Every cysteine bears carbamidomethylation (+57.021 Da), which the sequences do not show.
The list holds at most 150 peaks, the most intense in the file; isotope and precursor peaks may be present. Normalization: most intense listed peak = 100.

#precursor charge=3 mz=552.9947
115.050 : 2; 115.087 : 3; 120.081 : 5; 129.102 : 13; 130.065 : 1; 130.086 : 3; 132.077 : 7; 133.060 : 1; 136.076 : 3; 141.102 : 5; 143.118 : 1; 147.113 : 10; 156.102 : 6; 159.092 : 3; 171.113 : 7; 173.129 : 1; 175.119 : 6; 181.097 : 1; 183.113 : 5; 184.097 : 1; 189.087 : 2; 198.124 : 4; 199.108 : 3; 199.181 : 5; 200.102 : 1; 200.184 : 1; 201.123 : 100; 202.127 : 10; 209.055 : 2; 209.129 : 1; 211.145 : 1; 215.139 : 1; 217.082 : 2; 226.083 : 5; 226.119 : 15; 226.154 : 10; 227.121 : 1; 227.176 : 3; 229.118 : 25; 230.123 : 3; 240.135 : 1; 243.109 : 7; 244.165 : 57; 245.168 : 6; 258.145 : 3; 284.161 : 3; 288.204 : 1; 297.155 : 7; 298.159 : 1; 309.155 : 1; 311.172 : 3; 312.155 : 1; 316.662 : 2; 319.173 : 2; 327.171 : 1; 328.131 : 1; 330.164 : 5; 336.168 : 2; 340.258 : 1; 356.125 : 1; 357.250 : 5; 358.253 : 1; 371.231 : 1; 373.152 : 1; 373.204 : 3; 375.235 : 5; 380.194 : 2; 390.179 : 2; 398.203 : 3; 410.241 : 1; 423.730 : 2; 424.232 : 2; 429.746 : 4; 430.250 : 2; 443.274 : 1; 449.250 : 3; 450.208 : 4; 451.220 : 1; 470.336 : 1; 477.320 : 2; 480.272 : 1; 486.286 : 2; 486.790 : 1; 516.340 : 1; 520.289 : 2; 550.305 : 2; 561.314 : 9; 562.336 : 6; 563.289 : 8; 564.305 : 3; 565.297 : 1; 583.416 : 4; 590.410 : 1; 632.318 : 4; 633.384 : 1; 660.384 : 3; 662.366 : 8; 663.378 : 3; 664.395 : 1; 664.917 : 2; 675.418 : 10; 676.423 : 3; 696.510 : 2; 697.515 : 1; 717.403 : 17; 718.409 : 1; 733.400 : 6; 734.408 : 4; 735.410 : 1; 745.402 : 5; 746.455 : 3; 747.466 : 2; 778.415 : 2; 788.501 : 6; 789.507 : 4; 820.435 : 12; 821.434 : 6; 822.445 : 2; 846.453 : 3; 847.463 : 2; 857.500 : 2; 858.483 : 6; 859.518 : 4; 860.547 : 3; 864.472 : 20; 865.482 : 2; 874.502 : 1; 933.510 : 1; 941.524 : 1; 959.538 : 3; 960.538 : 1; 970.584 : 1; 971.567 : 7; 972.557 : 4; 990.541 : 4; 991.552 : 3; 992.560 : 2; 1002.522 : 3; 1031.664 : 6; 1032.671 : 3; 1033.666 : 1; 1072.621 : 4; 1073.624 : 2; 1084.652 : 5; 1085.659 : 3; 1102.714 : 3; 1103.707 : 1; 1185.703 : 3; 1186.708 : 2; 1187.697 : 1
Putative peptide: DITPQAPTHILIIPK
Est. probability: 99%
Mods: none
Monoisotopic mass: 1655.9610 Da
Intensity explained: 46%
Precursor neutral mass: 1655.962 Da
Order taken from the database: D1-I2, P4-Q5, P7-H9
Peak annotations: 129.102 (y_1-H2O); 130.086 (y_1-NH3); 147.113 (y_1); 201.123 (a_2); 202.127 (a_2 isotope); 226.154 (y_2-H2O); 229.118 (b_2); 230.123 (b_2 isotope); 244.165 (y_2); 245.168 (y_2 isotope); 297.155 (internal PQA); 298.159 (internal PQA isotope); 312.155 (b_3-H2O); 330.164 (b_3); 336.168 (internal PTH); 340.258 (internal ILI); 357.250 (y_3); 358.253 (y_3 isotope); 398.203 (internal TPQA); 443.274 (y_12^3+); 449.250 (internal PTHI); 470.336 (y_4); 477.320 (internal HILI); 516.340 (y_9^2+); 562.336 (internal PTHIL); 583.416 (y_5); 632.318 (internal PQAPTH); 675.418 (internal PTHILI); 676.423 (internal PTHILI isotope); 696.510 (y_6); 697.515 (y_6 isotope); 1031.664 (y_9); 1032.671 (y_9 isotope); 1033.666 (y_9 2nd isotope); 1102.714 (y_10)
Probable second peptide in the scan: NQFGVWSIR [z=2] - 175.119 (y_1); 243.109 (b_2); 288.204 (y_2); 375.235 (y_3); 390.179 (b_3); 561.314 (y_4); 660.384 (y_5); 717.403 (y_6); 864.472 (y_7)

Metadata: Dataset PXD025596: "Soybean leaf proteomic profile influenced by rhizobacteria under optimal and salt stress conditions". Organism of origin: Glycine max. Experimental condition: material: leaf; setting: growth chamber, vermiculite; time: 28 days after planting. Protease: trypsin. What were the spectra measured on? Q Exactive HF.